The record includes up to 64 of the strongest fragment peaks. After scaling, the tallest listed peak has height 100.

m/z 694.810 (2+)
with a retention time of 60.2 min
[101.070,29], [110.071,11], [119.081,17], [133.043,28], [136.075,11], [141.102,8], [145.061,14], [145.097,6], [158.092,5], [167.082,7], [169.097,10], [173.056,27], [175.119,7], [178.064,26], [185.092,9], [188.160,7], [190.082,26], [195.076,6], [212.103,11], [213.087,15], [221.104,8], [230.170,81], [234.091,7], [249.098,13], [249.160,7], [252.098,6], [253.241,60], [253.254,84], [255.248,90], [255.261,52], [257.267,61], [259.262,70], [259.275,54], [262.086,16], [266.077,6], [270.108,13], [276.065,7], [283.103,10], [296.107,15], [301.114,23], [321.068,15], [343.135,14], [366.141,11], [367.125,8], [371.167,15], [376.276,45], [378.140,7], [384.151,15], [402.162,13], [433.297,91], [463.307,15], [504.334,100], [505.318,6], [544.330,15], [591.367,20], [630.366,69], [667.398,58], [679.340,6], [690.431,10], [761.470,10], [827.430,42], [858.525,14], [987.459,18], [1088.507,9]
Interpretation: DGQTC[Carbamidomethyl]C[Carbamidomethyl]YAGK[TMT6plex] (99%)
Share of listed intensity explained: 39%
Source protein: Granulins domain-containing protein (MGAL_10B088499, A0A8B6H4V6)
Location: 487-496
Order taken from the database: D1-G2
Marked peaks: 101.070 [Q immonium], 133.043 [C(cam) immonium], 136.075 [Y immonium], 145.061 [a2], 173.056 [b2], 230.170 [tag ion], 283.103 [b3-H2O], 301.114 [b3], 376.276 [y1], 384.151 [b4-H2O], 402.162 [b4], 433.297 [y2], 504.334 [y3], 667.398 [y4], 827.430 [y5], 987.459 [y6], 1088.507 [y7]

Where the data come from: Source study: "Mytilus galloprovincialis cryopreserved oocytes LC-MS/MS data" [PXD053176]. Sampled organism(s): Mytilus galloprovincialis. The sample: material: oocytes; multiplexed conditions: seawater control, DMSO 1.5 M, ethylene glycol 1.5 M, each cryoprotectant with flash freezing or monitored slow freezing; fraction: 1. Protease for the digest: trypsin. Data acquired on LTQ Orbitrap Elite.